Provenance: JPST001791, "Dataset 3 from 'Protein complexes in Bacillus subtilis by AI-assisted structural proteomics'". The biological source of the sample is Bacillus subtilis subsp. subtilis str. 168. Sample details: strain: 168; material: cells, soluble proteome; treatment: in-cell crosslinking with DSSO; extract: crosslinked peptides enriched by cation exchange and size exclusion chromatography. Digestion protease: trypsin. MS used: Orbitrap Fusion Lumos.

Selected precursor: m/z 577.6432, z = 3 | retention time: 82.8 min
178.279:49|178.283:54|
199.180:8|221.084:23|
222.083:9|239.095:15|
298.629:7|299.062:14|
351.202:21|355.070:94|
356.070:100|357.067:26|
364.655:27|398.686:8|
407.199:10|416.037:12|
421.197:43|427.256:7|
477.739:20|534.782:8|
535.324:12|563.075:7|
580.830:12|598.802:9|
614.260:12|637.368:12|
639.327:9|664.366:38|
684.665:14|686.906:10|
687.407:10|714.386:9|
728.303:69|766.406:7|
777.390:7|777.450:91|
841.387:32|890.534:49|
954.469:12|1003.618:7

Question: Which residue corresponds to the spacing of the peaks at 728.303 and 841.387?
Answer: The step is 113.084; leucine or isoleucine (L/I) has residue mass 113.084 and matches it.

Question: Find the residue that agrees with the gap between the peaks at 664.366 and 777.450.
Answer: Measured gap 113.084 versus residue mass 113.084: a match to leucine or isoleucine (L/I).

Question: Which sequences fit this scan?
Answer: HELSM(ox)NLLLEALFGK [near certain, 99%]

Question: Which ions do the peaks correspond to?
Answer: y7+ at 777.450 | b6+ at 728.303 | y8+ at 890.534 | b7++ at 421.197 | y6+ at 664.366 | b7+ at 841.387 | b6++ at 364.655 | y3+ at 351.202 | b8++ at 477.739 | b5+ at 614.260 | b8+ at 954.469 | y5+ at 535.324 | b10++ at 598.802 | y9+ at 1003.618 | b7-CH4SO+ at 777.390 | int. LLEA at 427.256 | b5-H2O++ at 298.629

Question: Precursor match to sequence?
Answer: The calculated m/z comes out at 577.6430, for an error of +0.3 ppm.

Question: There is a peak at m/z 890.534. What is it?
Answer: The ion observed at m/z 890.534 is y8+. It represents the last 8 residues (LLEALFGK), charge 1+.

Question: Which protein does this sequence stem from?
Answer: Uncharacterized zinc protease YmfH (ymfH, O31766), residues 279 to 293.

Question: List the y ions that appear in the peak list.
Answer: y3, y5, y6, y7, y8 and y9.